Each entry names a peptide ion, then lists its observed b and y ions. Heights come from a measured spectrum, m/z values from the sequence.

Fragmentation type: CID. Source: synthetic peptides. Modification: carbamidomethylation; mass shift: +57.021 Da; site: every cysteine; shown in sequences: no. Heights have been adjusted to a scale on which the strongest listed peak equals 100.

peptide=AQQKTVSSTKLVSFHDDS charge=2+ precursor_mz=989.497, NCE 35
[328.162, 2] "b3"
[456.257, 4] "b4"
[473.163, 19] "y4"
[530.293, 1] "b10²⁺"
[557.304, 5] "b5"
[574.783, 2] "y10²⁺"
[586.835, 1] "b11²⁺"
[620.231, 8] "y5"
[656.373, 9] "b6"
[707.263, 39] "y6"
[711.349, 3] "y13²⁺"
[743.405, 5] "b7"
[753.420, 1] "b14²⁺"
[761.873, 2] "y14²⁺"
[806.332, 15] "y7"
[821.949, 22] "b15²⁺"
[825.920, 4] "y15²⁺"
[830.437, 7] "b8"
[879.463, 43] "b16²⁺"
[889.950, 8] "y16²⁺"
[919.416, 24] "y8"
[931.484, 8] "b9"
[936.976, 100] "b17²⁺"
[953.979, 8] "y17²⁺"
[1047.510, 5] "y9"
[1059.579, 7] "b10"
[1148.558, 5] "y10"
[1172.663, 9] "b11"
[1235.590, 10] "y11"
[1271.732, 54] "b12"
[1322.622, 29] "y12"
[1358.764, 12] "b13"
[1421.691, 9] "y13"
[1505.832, 19] "b14"
[1522.738, 14] "y14"
[1650.833, 3] "y15"

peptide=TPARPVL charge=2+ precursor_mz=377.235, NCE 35
[132.102, 12] "y1"
[199.108, 11] "b2"
[262.153, 2] "b5²⁺"
[270.145, 3] "b3"
[278.184, 3] "y5²⁺"
[311.687, 29] "b6²⁺"
[326.711, 100] "y6²⁺"
[328.223, 9] "y3"
[426.246, 7] "b4"
[484.324, 6] "y4"
[555.361, 42] "y5"
[622.367, 15] "b6"
[652.414, 11] "y6"

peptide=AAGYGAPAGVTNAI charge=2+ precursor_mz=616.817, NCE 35
[203.139, 1] "y2"
[317.182, 4] "y3"
[363.166, 5] "b4"
[418.230, 26] "y4"
[420.188, 5] "b5"
[491.225, 67] "b6"
[517.298, 6] "y5"
[574.320, 11] "y6"
[588.278, 15] "b7"
[645.357, 3] "y7"
[659.315, 10] "b8"
[716.336, 3] "b9"
[742.409, 100] "y8"
[813.446, 5] "y9"
[815.405, 50] "b10"
[870.468, 10] "y10"
[916.452, 8] "b11"
[1030.495, 7] "b12"
[1101.532, 17] "b13"

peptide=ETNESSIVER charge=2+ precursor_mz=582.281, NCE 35
[175.119, 9] "y1"
[231.098, 3] "b2"
[304.162, 48] "y2"
[345.140, 2] "b3"
[403.230, 98] "y3"
[410.214, 2] "y7²⁺"
[467.235, 12] "y8²⁺"
[474.183, 9] "b4"
[516.314, 34] "y4"
[517.759, 11] "y9²⁺"
[561.215, 4] "b5"
[603.346, 55] "y5"
[648.247, 1] "b6"
[690.378, 100] "y6"
[761.331, 3] "b7"
[819.421, 11] "y7"
[860.400, 3] "b8"
[933.464, 14] "y8"
[989.442, 3] "b9"

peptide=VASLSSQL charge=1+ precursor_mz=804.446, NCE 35
[258.145, 1] "b3"
[260.160, 2] "y2"
[347.193, 5] "y3"
[371.229, 3] "b4"
[434.225, 16] "y4"
[458.261, 12] "b5"
[545.293, 15] "b6"
[547.309, 18] "y5"
[634.341, 41] "y6"
[673.352, 100] "b7"
[705.378, 2] "y7"

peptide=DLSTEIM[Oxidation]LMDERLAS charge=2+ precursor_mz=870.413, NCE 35
[446.272, 5] "y4"
[546.241, 2] "b5"
[575.315, 6] "y5"
[597.797, 2] "y10²⁺"
[659.325, 5] "b6"
[690.342, 13] "y6"
[712.842, 4] "y12²⁺"
[725.831, 32] "b12²⁺"
[756.358, 4] "y13²⁺"
[782.373, 35] "b13²⁺"
[806.360, 6] "b7"
[817.892, 100] "b14²⁺"
[821.382, 8] "y7"
[919.444, 7] "b8"
[934.466, 8] "y8"
[1050.485, 15] "b9"
[1081.502, 9] "y9"
[1165.512, 5] "b10"
[1194.586, 5] "y10"
[1294.554, 5] "b11"
[1323.628, 1] "y11"
[1424.676, 1] "y12"
[1450.655, 8] "b12"
[1563.739, 2] "b13"

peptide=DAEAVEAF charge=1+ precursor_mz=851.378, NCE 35
[387.151, 7] "b4"
[465.234, 2] "y4"
[486.219, 19] "b5"
[536.271, 2] "y5"
[615.262, 31] "b6"
[665.314, 2] "y6"
[686.299, 100] "b7"
[736.351, 1] "y7"

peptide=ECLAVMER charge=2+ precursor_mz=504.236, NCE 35
[175.119, 3] "y1"
[290.081, 4] "b2"
[304.162, 13] "y2"
[359.699, 1] "y6²⁺"
[403.165, 3] "b3"
[435.202, 100] "y3"
[439.715, 2] "y7²⁺"
[474.202, 3] "b4"
[534.270, 40] "y4"
[573.270, 3] "b5"
[605.308, 22] "y5"
[718.392, 12] "y6"